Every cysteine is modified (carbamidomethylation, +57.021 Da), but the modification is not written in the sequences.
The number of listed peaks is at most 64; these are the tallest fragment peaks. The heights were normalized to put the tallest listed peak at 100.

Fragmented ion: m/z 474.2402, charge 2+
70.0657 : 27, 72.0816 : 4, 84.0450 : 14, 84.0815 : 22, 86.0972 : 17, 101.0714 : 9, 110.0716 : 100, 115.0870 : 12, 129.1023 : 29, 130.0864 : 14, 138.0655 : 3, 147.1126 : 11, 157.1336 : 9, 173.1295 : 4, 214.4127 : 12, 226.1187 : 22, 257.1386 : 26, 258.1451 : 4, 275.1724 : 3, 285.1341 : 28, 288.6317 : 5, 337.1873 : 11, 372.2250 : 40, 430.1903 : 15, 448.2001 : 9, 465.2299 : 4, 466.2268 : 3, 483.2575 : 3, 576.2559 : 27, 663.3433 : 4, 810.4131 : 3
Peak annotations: 70.0657: immonium P; 84.0450: immonium Q-NH3; 84.0815: immonium K-NH3; 101.0714: immonium Q; 110.0716: immonium H; 129.1023: y1-H2O; 130.0864: y1-NH3; 147.1126: y1; 226.1187: internal-QP; 257.1386: a2; 258.1451: y2-NH3; 275.1724: y2; 285.1341: b2; 288.6317: b4++; 372.2250: y3; 430.1903: b3-H2O; 448.2001: b3; 465.2299: prec-H2O++; 483.2575: y4-NH3; 576.2559: b4; 663.3433: y5; 810.4131: y6
Best hit: HFYQPQK
Chance of being right: 99%
Chemical formula: C45H62N12O11
Bond coverage: 6 of 6
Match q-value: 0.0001
Precursor neutral mass: 946.466 Da
Residues the ladder does not order: none

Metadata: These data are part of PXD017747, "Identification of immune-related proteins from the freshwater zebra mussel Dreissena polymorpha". Sample from Dreissena polymorpha. Protein cleavage by trypsin. Instrument: Q Exactive HF.